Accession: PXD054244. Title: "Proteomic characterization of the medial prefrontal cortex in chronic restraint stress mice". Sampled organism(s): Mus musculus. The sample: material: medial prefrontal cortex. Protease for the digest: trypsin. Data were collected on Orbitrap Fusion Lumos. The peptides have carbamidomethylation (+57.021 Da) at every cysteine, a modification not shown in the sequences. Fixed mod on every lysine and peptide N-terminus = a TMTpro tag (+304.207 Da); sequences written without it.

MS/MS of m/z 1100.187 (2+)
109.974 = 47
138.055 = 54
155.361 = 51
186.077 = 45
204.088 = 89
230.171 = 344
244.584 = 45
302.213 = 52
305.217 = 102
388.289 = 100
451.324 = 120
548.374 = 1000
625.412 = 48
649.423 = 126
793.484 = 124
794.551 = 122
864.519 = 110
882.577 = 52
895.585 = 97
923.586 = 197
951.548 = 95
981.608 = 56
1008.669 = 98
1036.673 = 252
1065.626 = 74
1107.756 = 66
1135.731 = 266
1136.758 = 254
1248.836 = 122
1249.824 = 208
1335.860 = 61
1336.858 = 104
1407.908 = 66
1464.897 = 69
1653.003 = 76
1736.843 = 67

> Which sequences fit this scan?
GKEIVLSAGSTPK
Match probability: 99%

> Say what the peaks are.
305.22 (intact tag), 451.32 (y1), 548.37 (y2), 649.42 (y3), 793.48 (y5), 794.55 (b2), 864.52 (y6), 895.59 (a3), 923.59 (b3), 951.55 (y7), 1036.67 (b4), 1135.73 (b5), 1248.84 (b6), 1335.86 (b7)

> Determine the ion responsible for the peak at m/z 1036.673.
For m/z 1036.673, the assignment is b4: the first 4 residues (GKEI), charge 1+.

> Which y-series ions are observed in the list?
y1, y2, y3, y5, y6 and y7.

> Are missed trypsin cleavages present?
Missed sites: 1, after K2.